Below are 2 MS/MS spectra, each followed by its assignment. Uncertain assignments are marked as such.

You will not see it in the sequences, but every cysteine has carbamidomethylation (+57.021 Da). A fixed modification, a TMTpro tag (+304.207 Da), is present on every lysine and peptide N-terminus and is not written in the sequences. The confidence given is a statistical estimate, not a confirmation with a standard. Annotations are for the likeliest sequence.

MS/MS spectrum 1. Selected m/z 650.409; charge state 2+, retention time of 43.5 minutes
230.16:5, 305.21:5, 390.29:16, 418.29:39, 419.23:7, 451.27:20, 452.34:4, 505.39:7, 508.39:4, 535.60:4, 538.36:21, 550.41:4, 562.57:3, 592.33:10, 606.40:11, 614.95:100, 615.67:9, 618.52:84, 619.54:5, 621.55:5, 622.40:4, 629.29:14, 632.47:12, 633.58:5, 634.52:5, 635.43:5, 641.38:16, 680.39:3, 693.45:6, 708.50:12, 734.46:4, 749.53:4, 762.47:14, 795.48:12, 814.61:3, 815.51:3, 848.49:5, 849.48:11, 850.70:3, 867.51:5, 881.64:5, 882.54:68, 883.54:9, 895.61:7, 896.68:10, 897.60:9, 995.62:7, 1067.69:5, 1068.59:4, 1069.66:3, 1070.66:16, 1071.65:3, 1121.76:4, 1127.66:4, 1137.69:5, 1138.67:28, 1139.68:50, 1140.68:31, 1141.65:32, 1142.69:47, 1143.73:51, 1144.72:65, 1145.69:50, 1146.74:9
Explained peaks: 451.27 (y1 +K) | 508.39 (y2 +G) | 621.55 (y3 +L) | 708.50 (y4 +S) | 795.48 (y5 +S) | 882.54 (y6 +S) | 418.29 (b1 +I) | 505.39 (b2 +S) | 592.33 (b3 +S) | 849.48 (b6 +SLG) | 390.29 (a1) | 641.38 (p-18(2+)) | 419.23 (b1+i) | 452.34 (y1+i) | 883.54 (y6+i)
Top candidate: ISSSLGK (confidence 0.50) or LSSSLGK (confidence 0.50)
Leucine and isoleucine cannot be told apart here.
Measured neutral mass: 1298.803 Da

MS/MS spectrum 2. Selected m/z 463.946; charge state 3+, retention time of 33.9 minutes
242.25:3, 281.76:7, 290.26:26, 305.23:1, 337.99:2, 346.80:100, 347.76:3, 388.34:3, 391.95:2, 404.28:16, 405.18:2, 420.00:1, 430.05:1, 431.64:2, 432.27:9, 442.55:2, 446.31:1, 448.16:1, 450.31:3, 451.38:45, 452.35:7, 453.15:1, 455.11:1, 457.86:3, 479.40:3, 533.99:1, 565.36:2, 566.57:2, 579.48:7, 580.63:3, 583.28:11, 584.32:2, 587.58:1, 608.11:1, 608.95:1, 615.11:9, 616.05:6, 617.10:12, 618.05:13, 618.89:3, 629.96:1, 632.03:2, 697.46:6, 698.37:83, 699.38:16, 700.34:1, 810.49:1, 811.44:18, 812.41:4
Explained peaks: 451.38 (y1 +K) | 697.46 (b4)
Top candidate: FSASIEK (confidence 0.80)
Measured neutral mass: 1388.816 Da

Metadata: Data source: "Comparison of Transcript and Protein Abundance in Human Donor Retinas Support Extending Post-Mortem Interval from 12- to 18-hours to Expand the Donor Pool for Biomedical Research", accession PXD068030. The biological material was derived from Homo sapiens. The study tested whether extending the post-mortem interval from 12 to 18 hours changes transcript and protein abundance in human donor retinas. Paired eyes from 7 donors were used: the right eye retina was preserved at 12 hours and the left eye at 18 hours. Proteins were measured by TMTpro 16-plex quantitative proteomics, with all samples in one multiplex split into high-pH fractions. Recorded for this sample: material: retina (macular punch inferior to fovea); mixed in multiplex: post-mortem interval 12 h and 18 h, 7 donors; fraction: high pH fraction 26% acetonitrile. The protein sample was treated with trypsin for digestion. Fragment spectra were generated by CID and measured on Orbitrap Eclipse. Fragment tolerance: 0.5 m/z.